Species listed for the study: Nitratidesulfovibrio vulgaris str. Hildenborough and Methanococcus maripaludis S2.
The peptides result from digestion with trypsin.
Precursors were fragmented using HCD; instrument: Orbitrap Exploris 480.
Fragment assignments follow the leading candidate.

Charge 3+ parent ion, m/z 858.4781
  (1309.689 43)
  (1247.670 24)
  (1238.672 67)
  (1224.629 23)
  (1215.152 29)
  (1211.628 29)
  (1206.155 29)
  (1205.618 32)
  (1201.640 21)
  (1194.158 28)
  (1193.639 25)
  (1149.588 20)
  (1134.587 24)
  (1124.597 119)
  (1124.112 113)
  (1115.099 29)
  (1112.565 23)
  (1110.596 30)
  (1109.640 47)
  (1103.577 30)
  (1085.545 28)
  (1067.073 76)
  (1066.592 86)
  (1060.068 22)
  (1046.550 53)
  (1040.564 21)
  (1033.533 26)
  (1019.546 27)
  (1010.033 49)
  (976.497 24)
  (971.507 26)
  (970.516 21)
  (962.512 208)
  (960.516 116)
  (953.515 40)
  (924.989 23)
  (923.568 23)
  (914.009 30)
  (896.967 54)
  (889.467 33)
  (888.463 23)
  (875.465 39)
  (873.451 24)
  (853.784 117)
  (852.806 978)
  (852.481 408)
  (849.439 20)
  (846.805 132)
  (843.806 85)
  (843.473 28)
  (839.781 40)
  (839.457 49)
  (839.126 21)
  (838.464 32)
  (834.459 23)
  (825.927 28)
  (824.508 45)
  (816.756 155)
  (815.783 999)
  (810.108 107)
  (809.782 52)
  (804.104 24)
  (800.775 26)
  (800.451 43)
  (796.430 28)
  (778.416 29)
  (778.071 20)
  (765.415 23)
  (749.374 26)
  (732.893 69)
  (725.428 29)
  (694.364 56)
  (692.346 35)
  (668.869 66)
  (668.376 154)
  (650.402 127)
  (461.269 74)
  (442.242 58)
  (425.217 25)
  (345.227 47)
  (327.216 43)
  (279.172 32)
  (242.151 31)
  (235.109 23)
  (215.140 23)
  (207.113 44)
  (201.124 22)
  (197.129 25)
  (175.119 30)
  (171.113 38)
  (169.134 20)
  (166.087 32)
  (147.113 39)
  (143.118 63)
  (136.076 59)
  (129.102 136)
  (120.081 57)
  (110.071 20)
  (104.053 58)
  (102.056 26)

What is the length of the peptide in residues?
23 residues in total.

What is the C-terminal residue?
K (lysine).

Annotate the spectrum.
147.11	y1 +K
650.40	y5
765.42	y6 +D
461.27	y7++ +R
668.38	y11++
732.89	y12++ +E
825.93	y14++ +GE
875.47	y15++ +V
924.99	y16++ +V
960.52	y17++ +A
1010.03	y18++ +V
1066.59	y19++ +L
1124.11	y20++ +D
171.11	b2 +GL
327.22	b3 +R
442.24	b4 +D
725.43	b7 +LVA
824.51	b8 +V
923.57	b9 +V
1109.64	b11 +GE
1238.67	b12 +E
962.51	b18++
1040.56	b19++ +R
129.10	y1-H2O
1033.53	y8-NH3
1134.59	y9-NH3
1247.67	y10-NH3
1115.10	y20-H2O++
1193.64	y21-NH3++
425.22	b4-NH3
953.52	b18-H2O++
143.12	a2
852.48	p-H2O+++
852.81	p-NH3+++
197.13	internal-LT-H2O
207.11	internal-SF-CO
215.14	internal-LT
235.11	internal-SF
102.06	Imm-E
120.08	Imm-F

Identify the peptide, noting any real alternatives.
GLRDLVAVVGEEALTERDRSFLK
Assignment confidence: 99%

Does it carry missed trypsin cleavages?
3 found, after R3, R17 and R19.